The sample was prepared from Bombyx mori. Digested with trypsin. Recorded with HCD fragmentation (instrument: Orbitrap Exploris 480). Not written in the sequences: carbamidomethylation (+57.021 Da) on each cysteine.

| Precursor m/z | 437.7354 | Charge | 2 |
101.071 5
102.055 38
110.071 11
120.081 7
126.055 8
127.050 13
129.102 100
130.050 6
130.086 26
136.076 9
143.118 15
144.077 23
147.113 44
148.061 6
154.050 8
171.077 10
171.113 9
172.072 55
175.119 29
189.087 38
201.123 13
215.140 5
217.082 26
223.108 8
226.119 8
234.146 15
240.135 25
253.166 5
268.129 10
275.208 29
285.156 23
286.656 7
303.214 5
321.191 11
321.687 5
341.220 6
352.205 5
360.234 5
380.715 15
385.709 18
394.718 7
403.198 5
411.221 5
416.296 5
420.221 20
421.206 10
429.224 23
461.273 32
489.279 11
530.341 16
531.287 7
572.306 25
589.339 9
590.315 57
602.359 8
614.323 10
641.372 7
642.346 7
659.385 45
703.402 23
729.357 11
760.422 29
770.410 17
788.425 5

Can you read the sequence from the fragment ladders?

With a charge of 2+, the precursor at m/z 437.7354 amounts to 873.456 Da as a neutral molecule.

y fragments, read from the C-terminus, starting with one water and one proton (19.018):
y1 147.113: +128.095 = K
y2 275.208: +128.095 = K
y(n) 461.273: +186.065 = possibly W, or A + D, or E + G (order not shown)
y(n) 590.315: +129.042 = E
y(n) 703.402: +113.087 = L/I
y(n) 760.422: +57.020 = G
The whole peptide (MH+) lies 114.04 above the last y ion, matching N

For the b series, read from the N-terminus and start from a proton (1.007):
b2 172.072: +171.065 = possibly G + N (order not shown)
b3 285.156: +113.084 = L/I

What the steps support is NGLE<186.065>KK; they leave the rest open. L = Leu or Ile.

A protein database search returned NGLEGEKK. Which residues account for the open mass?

186.065 = GE (calculated 186.064)
Whole peptide: calculated 873.456 Da, measured 873.456.

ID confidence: 0.99
Fragment ions: 102.055 (immonium E); 129.102 (y1-H2O); 130.086 (y1-NH3); 144.077 (a2); 147.113 (y1); 172.072 (b2); 268.129 (b3-NH3); 275.208 (y2); 285.156 (b3); 286.656 (y5-H2O++); 352.205 (y6++); 380.715 (y7++); 429.224 (prec-NH3++); 461.273 (y4); 572.306 (y5-H2O); 590.315 (y5); 703.402 (y6); 760.422 (y7)